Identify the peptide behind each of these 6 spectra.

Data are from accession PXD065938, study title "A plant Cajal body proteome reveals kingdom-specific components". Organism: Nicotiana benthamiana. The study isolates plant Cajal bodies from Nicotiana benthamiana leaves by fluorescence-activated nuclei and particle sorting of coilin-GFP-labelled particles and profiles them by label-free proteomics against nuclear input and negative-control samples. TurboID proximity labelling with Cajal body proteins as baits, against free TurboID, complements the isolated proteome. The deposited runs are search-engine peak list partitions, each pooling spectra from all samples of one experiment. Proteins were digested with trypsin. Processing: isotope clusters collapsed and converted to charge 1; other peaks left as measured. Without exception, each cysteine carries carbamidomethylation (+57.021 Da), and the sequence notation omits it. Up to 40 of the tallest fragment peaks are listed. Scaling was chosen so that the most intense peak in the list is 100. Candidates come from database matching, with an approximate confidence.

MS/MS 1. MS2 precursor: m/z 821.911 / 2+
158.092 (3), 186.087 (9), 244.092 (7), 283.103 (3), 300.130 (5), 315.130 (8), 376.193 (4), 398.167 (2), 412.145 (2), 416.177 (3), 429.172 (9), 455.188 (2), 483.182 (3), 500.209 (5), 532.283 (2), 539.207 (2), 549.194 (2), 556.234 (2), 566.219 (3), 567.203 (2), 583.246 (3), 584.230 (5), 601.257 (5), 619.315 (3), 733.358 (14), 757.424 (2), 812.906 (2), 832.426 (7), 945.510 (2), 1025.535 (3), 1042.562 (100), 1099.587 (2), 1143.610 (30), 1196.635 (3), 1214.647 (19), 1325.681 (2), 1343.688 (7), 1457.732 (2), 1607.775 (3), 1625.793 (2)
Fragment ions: 158.09 [a2], 186.09 [b2], 244.09 [internal NE], 283.10 [b3-NH3], 300.13 [b3], 315.13 [internal ANE], 376.19 [y4], 412.15 [b4-NH3], 416.18 [internal NEAT], 429.17 [b4], 483.18 [b5-NH3], 500.21 [b5], 532.28 [y6], 583.25 [b6-H2O], 584.23 [b6-NH3], 601.26 [b6], 619.32 [y7], 733.36 [y8], 812.91 [p-H2O++], 832.43 [y9], 945.51 [y10], 1025.54 [y11-NH3], 1042.56 [y11], 1143.61 [y12], 1196.64 [y13-H2O], 1214.65 [y13], 1325.68 [y14-H2O], 1343.69 [y14], 1457.73 [y15]
Peptide: NANEATPLVNSGVGGSR - very high
Backbone bonds with an ion: 11 of 16
Observed mass: 1641.807 Da

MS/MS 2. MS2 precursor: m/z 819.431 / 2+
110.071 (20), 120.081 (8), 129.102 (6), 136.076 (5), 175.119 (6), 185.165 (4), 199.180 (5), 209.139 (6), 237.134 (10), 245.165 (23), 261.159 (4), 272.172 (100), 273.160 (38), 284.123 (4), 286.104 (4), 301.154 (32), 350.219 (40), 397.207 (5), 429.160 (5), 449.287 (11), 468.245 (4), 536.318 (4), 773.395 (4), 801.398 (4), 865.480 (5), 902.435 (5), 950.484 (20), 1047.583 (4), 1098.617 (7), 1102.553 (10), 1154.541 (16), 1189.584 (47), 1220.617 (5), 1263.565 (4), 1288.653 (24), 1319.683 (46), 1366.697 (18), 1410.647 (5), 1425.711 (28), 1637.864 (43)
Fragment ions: 110.07 [immonium H], 175.12 [y1], 185.17 [a2], 209.14 [internal HV-CO], 237.13 [internal HV], 272.17 [y2], 350.22 [b3], 449.29 [b4], 536.32 [b5], 773.40 [y6], 865.48 [b8], 902.44 [y7], 1047.58 [b10-H2O], 1102.55 [y9], 1189.58 [y10], 1288.65 [y11], 1366.70 [b12], 1425.71 [y12], 1637.86 [p]
Peptide: VIHVSSLESLWDPR - high
Backbone bonds with an ion: 8 of 13
Observed mass: 1636.847 Da

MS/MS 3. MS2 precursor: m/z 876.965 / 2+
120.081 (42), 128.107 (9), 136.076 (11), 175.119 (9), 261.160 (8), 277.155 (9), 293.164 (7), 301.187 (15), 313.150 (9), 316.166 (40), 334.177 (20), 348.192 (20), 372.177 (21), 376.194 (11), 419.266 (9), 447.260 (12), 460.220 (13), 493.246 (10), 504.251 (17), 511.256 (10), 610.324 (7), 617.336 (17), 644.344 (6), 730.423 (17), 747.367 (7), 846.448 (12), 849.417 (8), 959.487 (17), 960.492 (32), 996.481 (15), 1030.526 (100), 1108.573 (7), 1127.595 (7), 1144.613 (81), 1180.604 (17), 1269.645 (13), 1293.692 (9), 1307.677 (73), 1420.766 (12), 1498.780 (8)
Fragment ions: 120.08 [immonium F], 136.08 [immonium Y], 175.12 [y1], 261.16 [internal FL], 277.16 [internal LY], 316.17 [b3-H2O], 334.18 [b3], 348.19 [internal SFL], 376.19 [y3], 419.27 [a4], 447.26 [b4], 504.25 [y4], 511.26 [internal SFLY], 610.32 [b5], 617.34 [y5], 730.42 [y6], 959.49 [y8], 1030.53 [y9]
Peptide: VSFLYLANDILQNSR - very high
Backbone bonds with an ion: 10 of 14
Observed mass: 1751.915 Da

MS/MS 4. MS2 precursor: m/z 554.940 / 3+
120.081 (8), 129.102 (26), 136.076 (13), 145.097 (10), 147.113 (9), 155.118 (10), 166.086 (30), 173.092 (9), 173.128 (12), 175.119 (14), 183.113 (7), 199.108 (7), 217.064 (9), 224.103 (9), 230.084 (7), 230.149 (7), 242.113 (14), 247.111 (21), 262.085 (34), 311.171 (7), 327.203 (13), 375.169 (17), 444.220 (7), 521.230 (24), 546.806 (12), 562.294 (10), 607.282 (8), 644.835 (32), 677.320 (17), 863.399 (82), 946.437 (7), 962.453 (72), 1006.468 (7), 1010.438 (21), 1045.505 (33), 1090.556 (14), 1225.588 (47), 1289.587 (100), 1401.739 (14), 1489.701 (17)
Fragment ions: 175.12 [y1], 224.10 [internal PSG-H2O], 242.11 [internal PSG], 262.09 [b2], 311.17 [b3-CH4SO], 327.20 [internal PTK], 375.17 [b3], 521.23 [y5], 962.45 [y10], 1090.56 [y11], 1401.74 [y14]
Peptide: M[Oxidation]NLPTKPSGSIGDSSR - high
Backbone bonds with an ion: 6 of 15
Observed mass: 1661.798 Da

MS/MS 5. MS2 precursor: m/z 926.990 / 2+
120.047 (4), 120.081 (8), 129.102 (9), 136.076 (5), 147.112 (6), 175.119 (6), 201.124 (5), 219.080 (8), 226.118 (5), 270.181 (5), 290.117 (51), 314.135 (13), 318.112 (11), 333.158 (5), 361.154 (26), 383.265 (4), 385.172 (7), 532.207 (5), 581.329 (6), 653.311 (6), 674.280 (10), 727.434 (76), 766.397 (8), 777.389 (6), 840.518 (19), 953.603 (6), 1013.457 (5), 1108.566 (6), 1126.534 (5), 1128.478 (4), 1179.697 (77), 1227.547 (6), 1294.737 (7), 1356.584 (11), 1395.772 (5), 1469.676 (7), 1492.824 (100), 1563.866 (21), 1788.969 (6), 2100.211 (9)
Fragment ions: 129.10 [y1-H2O], 147.11 [y1], 219.08 [internal AM[Oxidation]], 226.12 [b3-CH4SO], 290.12 [b3], 314.14 [internal PTD], 333.16 [a4], 361.15 [b4], 385.17 [internal APTD], 581.33 [internal PQELL], 653.31 [internal PTDPEI], 674.28 [b7], 727.43 [y6], 840.52 [y7], 953.60 [y8], 1013.46 [b10], 1126.53 [b11], 1179.70 [y10], 1395.77 [y12], 1492.82 [y13], 1563.87 [y14]
Peptide: AAM[Oxidation]APTDPEIIPQELLK - very high
Backbone bonds with an ion: 8 of 16
Observed mass: 1851.965 Da

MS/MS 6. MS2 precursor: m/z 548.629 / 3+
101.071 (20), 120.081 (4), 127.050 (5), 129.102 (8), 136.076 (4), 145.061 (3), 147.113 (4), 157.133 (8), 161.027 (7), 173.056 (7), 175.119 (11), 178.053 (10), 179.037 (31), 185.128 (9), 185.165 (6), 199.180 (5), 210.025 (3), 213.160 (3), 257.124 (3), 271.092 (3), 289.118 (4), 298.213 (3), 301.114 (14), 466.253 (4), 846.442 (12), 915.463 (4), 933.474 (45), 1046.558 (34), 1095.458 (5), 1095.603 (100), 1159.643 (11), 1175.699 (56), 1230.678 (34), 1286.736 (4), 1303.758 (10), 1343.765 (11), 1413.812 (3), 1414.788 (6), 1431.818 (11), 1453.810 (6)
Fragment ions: 101.07 [immonium Q], 145.06 [a2], 173.06 [b2], 175.12 [y1], 298.21 [internal IAI], 301.11 [b3], 846.44 [y7], 915.46 [y8-H2O], 933.47 [y8], 1046.56 [y9], 1159.64 [y10], 1230.68 [y11], 1343.77 [y12], 1453.81 [y13-H2O]
Peptide: GDQIAIISGTQEQKR - very high
Backbone bonds with an ion: 8 of 14
Observed mass: 1642.865 Da